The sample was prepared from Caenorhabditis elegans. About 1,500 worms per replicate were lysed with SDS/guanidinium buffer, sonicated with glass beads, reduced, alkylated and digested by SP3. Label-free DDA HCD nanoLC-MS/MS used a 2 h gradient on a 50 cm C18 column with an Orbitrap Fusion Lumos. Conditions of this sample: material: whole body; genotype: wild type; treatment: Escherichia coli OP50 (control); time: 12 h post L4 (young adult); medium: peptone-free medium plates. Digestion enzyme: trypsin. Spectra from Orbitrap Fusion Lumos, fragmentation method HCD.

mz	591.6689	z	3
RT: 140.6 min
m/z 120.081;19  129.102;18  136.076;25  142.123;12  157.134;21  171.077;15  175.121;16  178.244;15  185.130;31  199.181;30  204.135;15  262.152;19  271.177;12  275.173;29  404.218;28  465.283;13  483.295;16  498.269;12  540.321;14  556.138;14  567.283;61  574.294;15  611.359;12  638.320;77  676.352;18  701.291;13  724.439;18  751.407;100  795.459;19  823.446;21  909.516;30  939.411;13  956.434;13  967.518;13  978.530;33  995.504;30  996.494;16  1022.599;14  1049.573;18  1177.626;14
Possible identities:
#1 ALIGGALGAAGGILAYEAGK (confidence 0.99)
Mods: none | Intensity explained: 63% | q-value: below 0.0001 | Order not shown by the fragments: A1-L2, I3-A6, G8-A9, G19-K20
Assigned peaks: 751.41 [y7], 638.32 [y6], 567.28 [y5], 978.53 [y10], 185.13 [b2], 909.52 [b12], 275.17 [y3], 404.22 [y4], 136.08 [immonium Y], 157.13 [a2], 795.46 [b10], 1049.57 [y11], 724.44 [b9], 129.10 [y1-H2O], 483.30 [b6], 204.14 [y2], 1022.60 [b13], 1177.63 [y13], 465.28 [b6-H2O]